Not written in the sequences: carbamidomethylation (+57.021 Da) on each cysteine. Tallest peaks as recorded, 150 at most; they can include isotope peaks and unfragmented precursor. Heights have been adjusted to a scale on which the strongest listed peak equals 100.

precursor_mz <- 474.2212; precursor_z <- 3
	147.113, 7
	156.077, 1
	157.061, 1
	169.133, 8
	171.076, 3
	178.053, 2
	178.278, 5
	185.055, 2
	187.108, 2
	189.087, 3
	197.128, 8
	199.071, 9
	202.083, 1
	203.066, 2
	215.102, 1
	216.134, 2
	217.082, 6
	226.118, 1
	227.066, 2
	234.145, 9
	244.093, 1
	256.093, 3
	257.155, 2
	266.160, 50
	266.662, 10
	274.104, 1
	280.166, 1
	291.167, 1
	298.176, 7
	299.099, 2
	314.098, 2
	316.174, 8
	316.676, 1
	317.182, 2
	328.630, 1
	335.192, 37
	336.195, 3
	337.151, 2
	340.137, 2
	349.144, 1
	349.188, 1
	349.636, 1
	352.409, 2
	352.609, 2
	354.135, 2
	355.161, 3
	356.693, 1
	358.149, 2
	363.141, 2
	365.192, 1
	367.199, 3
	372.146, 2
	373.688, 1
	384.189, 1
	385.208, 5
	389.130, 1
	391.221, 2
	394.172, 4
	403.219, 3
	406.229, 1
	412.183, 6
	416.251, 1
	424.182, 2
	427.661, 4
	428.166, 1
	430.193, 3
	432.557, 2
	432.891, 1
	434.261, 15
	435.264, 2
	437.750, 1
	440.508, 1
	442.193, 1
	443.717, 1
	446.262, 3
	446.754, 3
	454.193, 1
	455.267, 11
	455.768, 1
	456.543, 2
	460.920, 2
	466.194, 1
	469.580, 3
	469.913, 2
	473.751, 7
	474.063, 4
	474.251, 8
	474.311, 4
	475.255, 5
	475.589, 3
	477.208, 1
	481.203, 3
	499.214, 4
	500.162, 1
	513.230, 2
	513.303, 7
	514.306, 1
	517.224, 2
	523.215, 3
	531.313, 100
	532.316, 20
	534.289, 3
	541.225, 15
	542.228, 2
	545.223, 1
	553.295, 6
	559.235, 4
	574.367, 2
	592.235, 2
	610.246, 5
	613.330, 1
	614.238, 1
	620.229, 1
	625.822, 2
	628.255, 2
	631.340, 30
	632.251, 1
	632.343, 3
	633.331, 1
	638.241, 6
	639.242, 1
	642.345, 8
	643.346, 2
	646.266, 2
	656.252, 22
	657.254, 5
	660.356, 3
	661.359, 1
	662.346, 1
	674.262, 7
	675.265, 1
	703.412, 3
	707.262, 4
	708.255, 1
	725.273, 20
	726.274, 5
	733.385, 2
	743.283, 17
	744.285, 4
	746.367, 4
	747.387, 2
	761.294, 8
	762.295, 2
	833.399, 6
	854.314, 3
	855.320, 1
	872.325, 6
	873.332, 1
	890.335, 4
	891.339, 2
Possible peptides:
1. EDKGEDSEPVTSK, 0.99
PTMs: none; Monoisotopic mass: 1419.6365 Da; Bond coverage: 9 of 12; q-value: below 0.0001; Source protein: Protein enabled homolog (ENAH, Q8N8S7); Observed mass: 1419.642 Da; Residues the ladder does not order: E1-G4
Annotated peaks: y1 +K (147.113), y2 +S (234.145), y3 +T (335.192), y4 +V (434.261), y5 +P (531.313), y5++ (266.160), y6 +E (660.356), y7 +S (747.387), b4 (430.193), b5 +E (559.235), b6 +D (674.262), b7 +S (761.294), b8 +E (890.335), y2-H2O (216.134), y3-H2O (317.182), y4-H2O (416.251), y5-H2O (513.303), y5-H2O++ (257.155), y6-H2O (642.345), y7-H2O++ (365.192), b2-H2O (227.066), b3-H2O (355.161), b4-H2O (412.183), b5-H2O (541.225), b6-H2O (656.252), b6-H2O++ (328.630), b7-H2O (743.283), b7-H2O++ (372.146), b8-H2O (872.325), a2 (217.082), a6 (646.266), int PV-CO (169.133), int TS-H2O (171.076), int DS-H2O (185.055), int TS (189.087), int PV (197.128), int DS (203.066), int PVT-H2O (280.166), int PVT (298.176), int PVTS (385.208), int GEDS (389.130), y5++ iso1 (266.662), y3 iso1 (336.195), y4 iso1 (435.264), y5-H2O iso1 (514.306), y5 iso1 (532.316), b5-H2O iso1 (542.228), y6-H2O iso1 (643.346), b6-H2O iso1 (657.254), y6 iso1 (661.359), b6 iso1 (675.265), b7-H2O iso1 (744.285), b7 iso1 (762.295), b8-H2O iso1 (873.332), b8 iso1 (891.339)

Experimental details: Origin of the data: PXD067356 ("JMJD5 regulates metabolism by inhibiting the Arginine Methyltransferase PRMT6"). Species in the dataset: Homo sapiens and Mus musculus. Sample conditions: genotype: JMJD5 catalytically dead mutant. Protease used: trypsin. Note that the data were acquired on Orbitrap Fusion Lumos with HCD fragmentation.